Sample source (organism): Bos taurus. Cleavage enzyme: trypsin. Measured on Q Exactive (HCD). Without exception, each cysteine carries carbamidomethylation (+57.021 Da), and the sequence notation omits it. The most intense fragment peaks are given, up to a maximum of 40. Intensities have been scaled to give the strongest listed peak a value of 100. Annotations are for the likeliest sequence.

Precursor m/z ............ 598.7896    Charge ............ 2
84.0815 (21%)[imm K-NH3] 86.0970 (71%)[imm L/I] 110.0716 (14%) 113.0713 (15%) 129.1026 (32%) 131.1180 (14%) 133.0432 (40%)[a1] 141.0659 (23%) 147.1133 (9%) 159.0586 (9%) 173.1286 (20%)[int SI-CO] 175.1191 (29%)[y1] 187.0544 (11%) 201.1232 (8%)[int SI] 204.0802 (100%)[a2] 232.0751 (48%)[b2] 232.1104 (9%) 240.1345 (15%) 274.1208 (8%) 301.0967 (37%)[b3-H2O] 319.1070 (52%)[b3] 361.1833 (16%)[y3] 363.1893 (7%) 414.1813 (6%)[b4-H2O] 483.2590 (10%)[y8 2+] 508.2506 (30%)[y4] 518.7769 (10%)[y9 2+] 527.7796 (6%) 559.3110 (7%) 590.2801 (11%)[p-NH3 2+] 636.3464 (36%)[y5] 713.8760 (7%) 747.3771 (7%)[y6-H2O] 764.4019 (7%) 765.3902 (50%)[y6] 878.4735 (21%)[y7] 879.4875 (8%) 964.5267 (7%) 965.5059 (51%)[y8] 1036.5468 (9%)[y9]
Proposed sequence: CASIQ[Deamidated]KFGER
Reliability: 0.50
Alternative assignments: CASLQ[Deamidated]KFGER, 0.50
Leucine and isoleucine cannot be told apart here.